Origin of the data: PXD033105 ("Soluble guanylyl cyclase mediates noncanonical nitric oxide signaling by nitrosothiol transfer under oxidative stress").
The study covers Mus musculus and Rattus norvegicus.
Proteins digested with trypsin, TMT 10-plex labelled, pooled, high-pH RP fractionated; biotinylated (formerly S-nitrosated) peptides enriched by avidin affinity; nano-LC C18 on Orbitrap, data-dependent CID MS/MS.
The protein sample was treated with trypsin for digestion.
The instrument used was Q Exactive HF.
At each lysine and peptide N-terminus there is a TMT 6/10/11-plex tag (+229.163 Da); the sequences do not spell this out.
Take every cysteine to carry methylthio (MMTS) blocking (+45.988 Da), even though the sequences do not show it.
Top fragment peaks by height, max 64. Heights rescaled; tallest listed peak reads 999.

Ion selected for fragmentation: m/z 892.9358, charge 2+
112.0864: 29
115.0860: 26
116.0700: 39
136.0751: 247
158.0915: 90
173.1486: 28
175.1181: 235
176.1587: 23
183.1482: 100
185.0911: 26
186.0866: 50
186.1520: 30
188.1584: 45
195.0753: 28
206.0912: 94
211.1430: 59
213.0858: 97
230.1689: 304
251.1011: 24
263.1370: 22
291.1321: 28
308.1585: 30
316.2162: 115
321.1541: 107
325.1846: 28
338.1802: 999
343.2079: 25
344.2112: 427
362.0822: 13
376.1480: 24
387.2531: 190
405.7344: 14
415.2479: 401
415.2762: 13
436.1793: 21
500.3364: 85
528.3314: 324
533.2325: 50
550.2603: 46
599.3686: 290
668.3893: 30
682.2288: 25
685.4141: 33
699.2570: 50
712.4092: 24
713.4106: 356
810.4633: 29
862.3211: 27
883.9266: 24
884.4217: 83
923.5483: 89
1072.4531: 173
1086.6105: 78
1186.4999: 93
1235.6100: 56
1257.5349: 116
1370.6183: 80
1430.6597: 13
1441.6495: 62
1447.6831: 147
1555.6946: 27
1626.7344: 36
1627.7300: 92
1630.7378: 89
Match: NALANPLYCPDYR (0.99)
Mods: only the fixed ones
Error: -1.0 ppm
Matched intensity: 88%
Backbone bonds with an ion: 11 of 12
Neutral mass: 1783.857 Da
Residues whose order the peaks leave open: P10-D11
Peak assignments: 112.0864 R-17 immonium | 136.0751 Y immonium | 158.0915 y1-17 | 175.1181 y1 | 183.1482 int PL-28 | 185.0911 int PD-28 | 186.0866 int AN | 211.1430 int PL | 213.0858 int PD | 230.1689 whole tag | 316.2162 a1 | 321.1541 y2-17 | 325.1846 int NPL | 338.1802 y2 | 344.2112 b1 | 362.0822 int CPD | 376.1480 int PDY | 387.2531 a2 | 415.2479 b2 | 436.1793 y3-17 | 500.3364 a3 | 528.3314 b3 | 533.2325 y4-17 | 550.2603 y4 | 599.3686 b4 | 682.2288 y5-17 | 685.4141 a5 | 699.2570 y5 | 713.4106 b5 | 810.4633 b6 | 862.3211 y6 | 883.9266 precursor-18(2+) | 884.4217 precursor-17(2+) | 923.5483 b7 | 1072.4531 y8 | 1086.6105 b8 | 1186.4999 y9 | 1235.6100 b9 | 1257.5349 y10 | 1370.6183 y11 | 1430.6597 b11-17 | 1441.6495 y12 | 1447.6831 b11